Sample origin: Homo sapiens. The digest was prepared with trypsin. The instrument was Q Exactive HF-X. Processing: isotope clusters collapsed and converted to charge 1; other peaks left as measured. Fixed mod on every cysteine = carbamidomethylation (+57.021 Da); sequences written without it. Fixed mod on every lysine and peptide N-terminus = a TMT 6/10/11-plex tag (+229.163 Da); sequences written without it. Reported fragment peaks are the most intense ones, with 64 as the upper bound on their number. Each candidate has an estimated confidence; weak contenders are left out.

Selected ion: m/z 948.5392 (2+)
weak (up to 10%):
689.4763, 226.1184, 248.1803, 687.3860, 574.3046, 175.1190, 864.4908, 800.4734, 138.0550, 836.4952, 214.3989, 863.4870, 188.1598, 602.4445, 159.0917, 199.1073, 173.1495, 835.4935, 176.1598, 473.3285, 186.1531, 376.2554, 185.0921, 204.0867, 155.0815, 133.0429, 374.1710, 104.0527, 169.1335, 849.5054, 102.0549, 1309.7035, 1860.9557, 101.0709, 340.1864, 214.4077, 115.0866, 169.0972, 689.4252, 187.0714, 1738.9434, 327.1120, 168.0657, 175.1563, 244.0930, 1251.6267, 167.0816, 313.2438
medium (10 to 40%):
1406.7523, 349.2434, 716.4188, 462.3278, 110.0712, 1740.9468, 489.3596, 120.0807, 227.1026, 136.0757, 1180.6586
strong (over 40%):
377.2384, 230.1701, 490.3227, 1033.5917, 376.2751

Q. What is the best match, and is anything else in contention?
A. FLPEFPSCSLLK (0.99)

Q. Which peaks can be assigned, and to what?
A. immonium E 102.05 | immonium F 120.08 | immonium C(cam) 133.04 | internal PS-H2O 167.08 | internal PS 185.09 | internal PE-CO 199.11 | internal PE 227.10 | intact tag 230.17 | internal LPE 340.19 | a_1 349.24 | internal PEF 374.17 | y_1 376.28 | b_1 377.24 | a_2 462.33 | y_2 489.36 | b_2 490.32 | y_3 602.44 | y_4 689.48 | b_4 716.42 | a_5 835.49 | y_5 849.51 | b_5 863.49 | y_7 1033.59 | y_8 1180.66 | y_9 1309.70 | y_10 1406.75

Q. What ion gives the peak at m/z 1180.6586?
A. It is y_8 at m/z 1180.6586: the last 8 residues (FPSCSLLK), charge 1+.